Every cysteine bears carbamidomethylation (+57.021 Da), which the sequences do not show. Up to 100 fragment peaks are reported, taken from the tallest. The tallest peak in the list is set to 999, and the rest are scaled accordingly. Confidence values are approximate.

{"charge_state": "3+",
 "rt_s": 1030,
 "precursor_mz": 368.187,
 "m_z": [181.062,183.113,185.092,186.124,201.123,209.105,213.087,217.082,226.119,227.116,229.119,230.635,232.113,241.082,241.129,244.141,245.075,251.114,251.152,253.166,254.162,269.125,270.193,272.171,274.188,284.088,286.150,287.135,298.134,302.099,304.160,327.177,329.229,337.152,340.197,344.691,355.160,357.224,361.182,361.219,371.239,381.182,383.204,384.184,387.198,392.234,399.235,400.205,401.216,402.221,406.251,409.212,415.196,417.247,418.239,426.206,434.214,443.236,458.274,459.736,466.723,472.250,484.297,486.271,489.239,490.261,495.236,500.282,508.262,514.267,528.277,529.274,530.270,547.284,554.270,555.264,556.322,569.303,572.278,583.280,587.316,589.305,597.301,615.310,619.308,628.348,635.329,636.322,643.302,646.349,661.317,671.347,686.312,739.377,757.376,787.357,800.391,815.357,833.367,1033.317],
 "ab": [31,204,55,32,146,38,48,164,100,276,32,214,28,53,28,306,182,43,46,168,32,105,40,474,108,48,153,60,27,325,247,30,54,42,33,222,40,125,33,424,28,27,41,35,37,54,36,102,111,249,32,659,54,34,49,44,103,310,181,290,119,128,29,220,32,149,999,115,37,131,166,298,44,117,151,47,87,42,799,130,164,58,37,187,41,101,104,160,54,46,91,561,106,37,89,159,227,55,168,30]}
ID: LGDEVERER (firm)
Chemical formula: C44H75N15O18 | Monoisotopic mass: 1101.5415 Da | Share of listed intensity explained: 38% | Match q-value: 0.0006 | Protein's organism: Leishmania mexicana | Measured neutral mass: 1101.539 Da | Stretches of unproven order: E8-R9
Assignments:
y3(2+): 230.635
internal GDE-18: 284.088
y2-18: 286.150
y2-17: 287.135
internal GDE: 302.099
y2: 304.160
y5(2+): 344.691
b7(2+): 400.205
y6(2+): 409.212
internal ERE: 415.196
y3-17: 443.236
y7(2+): 466.723
y8(2+): 495.236
y4-17: 572.278
y4: 589.305
y5-17: 671.347
y6-17: 800.391
Probable co-eluting peptide: SRIEEESVR (3+), giving b2 244.141, y2 274.188, b3 357.224, y3 361.219, y4 490.261, b5 615.310, y5 619.308

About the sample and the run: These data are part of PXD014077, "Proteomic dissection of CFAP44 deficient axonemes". The sample is from Leishmania mexicana MHOM/GT/2001/U1103. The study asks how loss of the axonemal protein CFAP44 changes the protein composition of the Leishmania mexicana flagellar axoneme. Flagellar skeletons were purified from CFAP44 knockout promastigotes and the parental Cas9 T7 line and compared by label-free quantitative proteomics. Sample conditions: strain: MHOM/GT/2001/U1103 Cas9 T7; material: flagellar skeletons (axonemes) of promastigotes; genotype: parental (Cas9 T7); extract: detergent- and salt-insoluble flagellar skeleton fraction. Digestion of the proteins employed trypsin. The fragmentation method was HCD, and the measurements were made on Q Exactive.